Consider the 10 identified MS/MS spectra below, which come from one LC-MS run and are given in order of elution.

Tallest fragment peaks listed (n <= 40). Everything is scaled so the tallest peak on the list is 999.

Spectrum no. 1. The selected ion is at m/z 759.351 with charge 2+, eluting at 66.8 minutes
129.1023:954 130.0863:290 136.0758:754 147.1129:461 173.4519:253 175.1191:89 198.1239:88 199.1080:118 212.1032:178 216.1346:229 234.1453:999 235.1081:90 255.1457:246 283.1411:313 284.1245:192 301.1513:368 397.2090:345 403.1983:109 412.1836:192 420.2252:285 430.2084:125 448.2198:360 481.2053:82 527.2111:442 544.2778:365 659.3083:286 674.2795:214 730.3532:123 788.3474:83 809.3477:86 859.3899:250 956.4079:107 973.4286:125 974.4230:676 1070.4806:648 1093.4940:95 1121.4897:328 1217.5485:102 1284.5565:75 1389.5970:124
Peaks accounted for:
147.1129 y1
234.1453 y2
397.2090 y3
544.2778 y4
788.3474 y6
973.4286 y8
1070.4806 y9
1217.5485 y10
1389.5970 y12
301.1513 b3
448.2198 b4
730.3532 b7
859.3899 b8
974.4230 b9
1121.4897 b10
1284.5565 b11
129.1023 y1-H2O
130.0863 y1-NH3
216.1346 y2-H2O
283.1411 b3-H2O
284.1245 b3-NH3
956.4079 b9-H2O
420.2252 a4
1093.4940 a10
212.1032 int(PN)
412.1836 int(PNAE)
430.2084 int(FPNA)
527.2111 int(PNAED)
674.2795 int(PNAEDF)
136.0758 imm(Y)
Plausible peptides:
1. KGDFPNAEDFYSK	0.99
Share of listed intensity explained: 87%
Species: Fusobacterium nucleatum
Residues whose order the peaks leave open: G2-D3, N6-A7

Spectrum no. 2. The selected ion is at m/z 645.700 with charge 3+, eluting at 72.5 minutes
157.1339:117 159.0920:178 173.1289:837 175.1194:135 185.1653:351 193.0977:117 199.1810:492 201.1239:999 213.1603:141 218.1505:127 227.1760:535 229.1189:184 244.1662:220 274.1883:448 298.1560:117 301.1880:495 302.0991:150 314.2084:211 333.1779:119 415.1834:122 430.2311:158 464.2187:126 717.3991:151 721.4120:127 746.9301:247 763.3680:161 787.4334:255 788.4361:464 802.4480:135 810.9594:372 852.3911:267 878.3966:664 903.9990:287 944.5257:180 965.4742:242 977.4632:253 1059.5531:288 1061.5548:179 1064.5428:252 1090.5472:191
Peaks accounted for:
244.1662 y2
301.1880 y3
430.2311 y4
746.9301 y15++
810.9594 y16++
903.9990 y17++
802.4480 y16-NH3++
298.1560 b2-NH3
159.0920 imm(W)
Plausible peptides:
1. KWQAAGRLPDAVIVEGPK	0.90
Share of listed intensity explained: 20%
Species: Fusobacterium nucleatum
Residues whose order the peaks leave open: A4-V14, P17-K18

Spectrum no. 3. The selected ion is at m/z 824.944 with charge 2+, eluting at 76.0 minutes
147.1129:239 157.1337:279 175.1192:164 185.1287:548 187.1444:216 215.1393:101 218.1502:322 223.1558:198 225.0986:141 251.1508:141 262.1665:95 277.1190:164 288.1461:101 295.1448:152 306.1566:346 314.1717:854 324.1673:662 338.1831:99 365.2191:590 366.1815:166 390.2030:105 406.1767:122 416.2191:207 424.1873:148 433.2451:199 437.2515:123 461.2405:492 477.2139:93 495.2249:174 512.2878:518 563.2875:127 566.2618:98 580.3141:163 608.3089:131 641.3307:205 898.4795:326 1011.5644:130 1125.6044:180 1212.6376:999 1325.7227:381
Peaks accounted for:
175.1192 y1
898.4795 y7
1011.5644 y8
1125.6044 y9
1325.7227 y11
324.1673 b3
437.2515 b4
1212.6376 b11
306.1566 b3-H2O
338.1831 int(SHI)
Plausible peptides:
1. VSHISNIANIYYVR	0.99
Share of listed intensity explained: 32%
Species: Fusobacterium nucleatum
Residues whose order the peaks leave open: V1-H3, A8-Y11, Y12-V13

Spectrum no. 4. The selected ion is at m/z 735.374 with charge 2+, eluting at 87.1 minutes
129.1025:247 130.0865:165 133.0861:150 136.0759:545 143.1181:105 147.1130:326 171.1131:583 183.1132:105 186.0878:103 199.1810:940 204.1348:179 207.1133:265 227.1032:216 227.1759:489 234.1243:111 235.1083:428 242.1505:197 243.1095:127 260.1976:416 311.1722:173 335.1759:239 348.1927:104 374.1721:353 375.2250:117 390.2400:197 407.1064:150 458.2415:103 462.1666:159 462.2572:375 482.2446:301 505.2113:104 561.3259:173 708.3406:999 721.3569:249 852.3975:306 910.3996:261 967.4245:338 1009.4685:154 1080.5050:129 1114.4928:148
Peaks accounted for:
147.1130 y1
204.1348 y2
335.1759 y3
482.2446 y4
708.3406 y6
910.3996 y8
1009.4685 y9
1080.5050 y10
227.1759 b2
390.2400 b3
129.1025 y1-H2O
130.0865 y1-NH3
199.1810 a2
143.1181 int(AV-CO)
171.1131 int(AV)
207.1133 int(YA-CO)
227.1032 int(PE)
235.1083 int(YA)
348.1927 int(IYA)
374.1721 int(PEF)
505.2113 int(PEFM)
136.0759 imm(Y)
Plausible peptides:
1. LIYAVSDPEFMGK	0.99
Share of listed intensity explained: 68%
Species: Fusobacterium nucleatum
Residues whose order the peaks leave open: S6-D7, P8-E9

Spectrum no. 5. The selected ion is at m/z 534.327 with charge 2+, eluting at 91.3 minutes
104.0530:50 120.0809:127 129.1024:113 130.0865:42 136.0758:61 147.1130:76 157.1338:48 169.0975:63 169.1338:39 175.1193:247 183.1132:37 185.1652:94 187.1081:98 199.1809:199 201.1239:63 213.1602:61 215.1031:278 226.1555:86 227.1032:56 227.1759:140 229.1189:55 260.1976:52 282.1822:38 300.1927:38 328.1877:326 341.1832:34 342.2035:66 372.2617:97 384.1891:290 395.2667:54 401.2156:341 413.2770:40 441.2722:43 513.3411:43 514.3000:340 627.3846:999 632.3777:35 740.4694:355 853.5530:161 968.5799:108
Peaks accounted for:
175.1193 y1
401.2156 y3
514.3000 y4
627.3846 y5
740.4694 y6
853.5530 y7
968.5799 y8
215.1031 b2
328.1877 b3
441.2722 b4
384.1891 y3-NH3
187.1081 a2
300.1927 a3
413.2770 a4
199.1809 int(LI-CO)
201.1239 int(DL-CO)
227.1032 int(PE)
227.1759 int(LI)
229.1189 int(DL)
342.2035 int(DLI)
Plausible peptides:
1. VDLIIIPER	0.99
Share of listed intensity explained: 77%
Species: Fusobacterium nucleatum
Residues whose order the peaks leave open: P7-E8

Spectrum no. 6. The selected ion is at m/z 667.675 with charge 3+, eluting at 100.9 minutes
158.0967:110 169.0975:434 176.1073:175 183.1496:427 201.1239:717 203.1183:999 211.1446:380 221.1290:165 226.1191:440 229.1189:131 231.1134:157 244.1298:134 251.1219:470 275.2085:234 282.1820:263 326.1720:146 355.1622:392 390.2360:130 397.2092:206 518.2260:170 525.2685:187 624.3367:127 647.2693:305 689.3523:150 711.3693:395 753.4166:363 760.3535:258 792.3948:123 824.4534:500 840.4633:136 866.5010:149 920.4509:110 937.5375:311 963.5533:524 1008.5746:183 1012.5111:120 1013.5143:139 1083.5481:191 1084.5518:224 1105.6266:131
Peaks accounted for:
275.2085 y2
390.2360 y3
753.4166 y6
866.5010 y7
963.5533 y8
251.1219 a2
Plausible peptides:
1. FMPQEYELPLSYIDKK	0.90
Share of listed intensity explained: 17%
Species: Fusobacterium nucleatum
Residues whose order the peaks leave open: F1-L8, S11-I13
Likely also present: DLPAILSVGASYK (2+), giving b2 229.1189, b3 326.1720, b4 397.2092, y5 525.2685, y6 624.3367, y7 711.3693, y8 824.4534, b10 937.5375, y10 1008.5746, y11 1105.6266

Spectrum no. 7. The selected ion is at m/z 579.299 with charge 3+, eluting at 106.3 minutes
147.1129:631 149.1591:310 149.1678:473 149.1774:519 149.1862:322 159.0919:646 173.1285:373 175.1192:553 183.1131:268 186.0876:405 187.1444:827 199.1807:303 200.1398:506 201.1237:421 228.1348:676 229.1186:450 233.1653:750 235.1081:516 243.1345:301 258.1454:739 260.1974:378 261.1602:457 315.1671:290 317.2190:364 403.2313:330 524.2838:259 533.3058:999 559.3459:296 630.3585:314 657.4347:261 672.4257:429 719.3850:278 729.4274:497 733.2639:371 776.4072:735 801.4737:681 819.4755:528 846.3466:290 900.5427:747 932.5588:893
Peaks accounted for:
147.1129 y1
403.2313 y4
630.3585 y6
729.4274 y7
186.0876 b2
315.1671 y3-NH3
Plausible peptides:
1. GQASATFNMVVNLAQGK	0.90
Share of listed intensity explained: 13%
Species: Fusobacterium nucleatum
Residues whose order the peaks leave open: G1-Q2, A3-V10, N12-L13, A14-G16

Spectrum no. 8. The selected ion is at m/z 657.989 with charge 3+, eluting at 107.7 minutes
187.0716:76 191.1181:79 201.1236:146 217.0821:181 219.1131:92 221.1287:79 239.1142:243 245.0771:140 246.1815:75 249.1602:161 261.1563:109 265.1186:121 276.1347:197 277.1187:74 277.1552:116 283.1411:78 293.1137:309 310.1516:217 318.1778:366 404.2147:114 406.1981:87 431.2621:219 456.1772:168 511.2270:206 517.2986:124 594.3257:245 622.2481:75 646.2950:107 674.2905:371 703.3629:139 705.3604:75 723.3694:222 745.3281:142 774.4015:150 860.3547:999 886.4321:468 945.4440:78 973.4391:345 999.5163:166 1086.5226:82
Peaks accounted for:
261.1563 y2
318.1778 y3
431.2621 y4
594.3257 y5
723.3694 y6
886.4321 y7
999.5163 y8
239.1142 b2
310.1516 b3
511.2270 b6
674.2905 b7
745.3281 b8
860.3547 b9
973.4391 b10
1086.5226 b11
705.3604 y6-H2O
646.2950 a7
945.4440 a10
187.0716 int(AD)
249.1602 int(IY-CO)
265.1186 int(YE-CO)
277.1552 int(IY)
293.1137 int(YE)
406.1981 int(IYE)
456.1772 int(YEY)
Plausible peptides:
1. THASGGYADIIYEYLGNK	0.99
Share of listed intensity explained: 77%
Species: Fusobacterium nucleatum
Residues whose order the peaks leave open: T1-H2, S4-G6, N17-K18

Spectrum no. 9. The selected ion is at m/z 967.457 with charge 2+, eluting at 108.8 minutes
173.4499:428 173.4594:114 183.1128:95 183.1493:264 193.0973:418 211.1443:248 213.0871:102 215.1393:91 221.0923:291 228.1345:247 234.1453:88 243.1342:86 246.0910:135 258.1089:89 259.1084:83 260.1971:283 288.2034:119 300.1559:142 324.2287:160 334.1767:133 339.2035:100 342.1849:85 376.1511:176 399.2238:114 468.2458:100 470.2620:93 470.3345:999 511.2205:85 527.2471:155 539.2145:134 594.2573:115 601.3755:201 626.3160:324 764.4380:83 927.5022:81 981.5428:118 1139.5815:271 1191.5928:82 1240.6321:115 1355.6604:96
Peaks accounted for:
260.1971 y2
470.3345 y4
601.3755 y5
764.4380 y6
927.5022 y7
1139.5815 y9
1240.6321 y10
1355.6604 y11
221.0923 b2
334.1767 b3
193.0973 a2
183.1493 int(PI-CO)
211.1443 int(PI)
213.0871 int(PD)
228.1345 int(LN)
246.0910 int(NM)
324.2287 int(PIL)
342.1849 int(MPI)
376.1511 int(PDY)
539.2145 int(PDYY)
Plausible peptides:
1. GYLNMDTPDYYMPILK	0.99
Share of listed intensity explained: 63%
Species: Fusobacterium nucleatum
Residues whose order the peaks leave open: G1-Y2, N4-M5, P8-D9, P13-I14, L15-K16

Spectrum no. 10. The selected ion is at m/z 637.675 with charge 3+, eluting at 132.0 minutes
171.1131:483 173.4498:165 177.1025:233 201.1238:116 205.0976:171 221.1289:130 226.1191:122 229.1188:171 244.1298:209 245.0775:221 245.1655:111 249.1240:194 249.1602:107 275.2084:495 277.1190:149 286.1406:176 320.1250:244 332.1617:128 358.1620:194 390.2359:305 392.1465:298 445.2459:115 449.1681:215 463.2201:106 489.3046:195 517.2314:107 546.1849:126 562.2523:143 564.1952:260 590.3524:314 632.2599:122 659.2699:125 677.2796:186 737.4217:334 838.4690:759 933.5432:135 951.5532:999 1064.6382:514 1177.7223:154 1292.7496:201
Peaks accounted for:
275.2084 y2
390.2359 y3
489.3046 y4
590.3524 y5
737.4217 y6
838.4690 y7
951.5532 y8
1064.6382 y9
1177.7223 y10
1292.7496 y11
171.1131 b2
286.1406 b3
933.5432 y8-H2O
177.1025 int(GF-CO)
201.1238 int(TV)
205.0976 int(GF)
221.1289 int(TF-CO)
229.1188 int(LD)
244.1298 int(DK)
245.0775 int(ED)
249.1240 int(TF)
277.1190 int(FE)
320.1250 int(DGF)
358.1620 int(EDL)
392.1465 int(FED)
449.1681 int(DGFE)
463.2201 int(FTVD)
Plausible peptides:
1. GLDGFEDLILTFTVDKK	0.99
Share of listed intensity explained: 81%
Species: Fusobacterium nucleatum
Residues whose order the peaks leave open: G1-L2, G4-E6

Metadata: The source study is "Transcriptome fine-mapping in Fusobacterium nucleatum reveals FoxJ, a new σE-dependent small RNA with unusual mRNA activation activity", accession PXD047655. The sample originates from Fusobacterium nucleatum subsp. nucleatum ATCC 23726. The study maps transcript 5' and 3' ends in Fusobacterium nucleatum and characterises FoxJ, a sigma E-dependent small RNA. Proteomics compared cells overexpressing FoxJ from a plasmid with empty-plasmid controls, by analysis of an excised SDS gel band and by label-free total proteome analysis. Experimental condition: strain: ATCC 23726; material: cells; genome: NZ_CP028109.1. Proteins were subjected to digestion with trypsin. Instrument: Orbitrap Fusion; fragmentation: HCD.